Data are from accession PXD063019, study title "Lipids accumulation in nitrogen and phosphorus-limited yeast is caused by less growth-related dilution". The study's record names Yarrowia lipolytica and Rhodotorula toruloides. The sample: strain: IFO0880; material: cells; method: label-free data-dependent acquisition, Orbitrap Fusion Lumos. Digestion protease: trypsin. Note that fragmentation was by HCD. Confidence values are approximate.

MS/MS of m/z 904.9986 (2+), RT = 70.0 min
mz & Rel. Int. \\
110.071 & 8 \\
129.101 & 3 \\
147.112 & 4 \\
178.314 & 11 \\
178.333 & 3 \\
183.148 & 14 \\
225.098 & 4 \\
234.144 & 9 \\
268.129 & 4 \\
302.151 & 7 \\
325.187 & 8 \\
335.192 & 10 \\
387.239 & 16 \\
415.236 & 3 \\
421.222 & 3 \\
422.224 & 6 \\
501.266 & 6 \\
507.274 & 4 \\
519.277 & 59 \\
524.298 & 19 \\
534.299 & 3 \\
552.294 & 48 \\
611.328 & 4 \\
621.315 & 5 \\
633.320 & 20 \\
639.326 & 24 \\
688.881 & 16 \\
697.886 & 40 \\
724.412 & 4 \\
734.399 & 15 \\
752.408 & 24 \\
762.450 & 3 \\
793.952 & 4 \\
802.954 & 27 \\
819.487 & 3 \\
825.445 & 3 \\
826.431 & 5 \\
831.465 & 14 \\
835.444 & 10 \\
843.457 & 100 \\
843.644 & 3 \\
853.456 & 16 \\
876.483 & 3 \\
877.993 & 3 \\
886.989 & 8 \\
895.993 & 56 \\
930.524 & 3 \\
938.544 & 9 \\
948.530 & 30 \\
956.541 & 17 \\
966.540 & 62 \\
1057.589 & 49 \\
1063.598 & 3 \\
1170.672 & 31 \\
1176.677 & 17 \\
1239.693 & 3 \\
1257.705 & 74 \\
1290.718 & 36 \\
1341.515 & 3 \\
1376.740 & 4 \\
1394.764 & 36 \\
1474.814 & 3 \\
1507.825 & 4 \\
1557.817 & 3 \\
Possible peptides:
  FGPIHSITLPINPSTSK, probability 0.99
Chemical formula: C83H133N21O24; Order taken from the database: none
Peaks accounted for:
* 147.11 = y1
* 234.14 = y2
* 335.19 = y3
* 422.22 = y4
* 519.28 = y5
* 633.32 = y6
* 843.46 = y8
* 956.54 = y9
* 1057.59 = y10
* 1170.67 = y11
* 1257.71 = y12
* 1394.76 = y13
* 697.89 = y13++
* 802.95 = y15++
* 831.47 = y16++
* 302.15 = b3
* 415.24 = b4
* 552.29 = b5
* 639.33 = b6
* 752.41 = b7
* 853.46 = b8
* 966.54 = b9
* 1063.60 = b10
* 1176.68 = b11
* 1290.72 = b12
* 1474.81 = b14
* 129.10 = y1-H2O
* 501.27 = y5-H2O
* 825.45 = y8-H2O
* 826.43 = y8-NH3
* 1239.69 = y12-H2O
* 1376.74 = y13-H2O
* 688.88 = y13-H2O++
* 793.95 = y15-H2O++
* 621.32 = b6-H2O
* 734.40 = b7-H2O
* 835.44 = b8-H2O
* 948.53 = b9-H2O
* 387.24 = a4
* 524.30 = a5
* 611.33 = a6
* 724.41 = a7
* 938.54 = a9
* 895.99 = p-H2O++
* 225.10 = internal HS
* 325.19 = internal PIN
* 110.07 = imm. H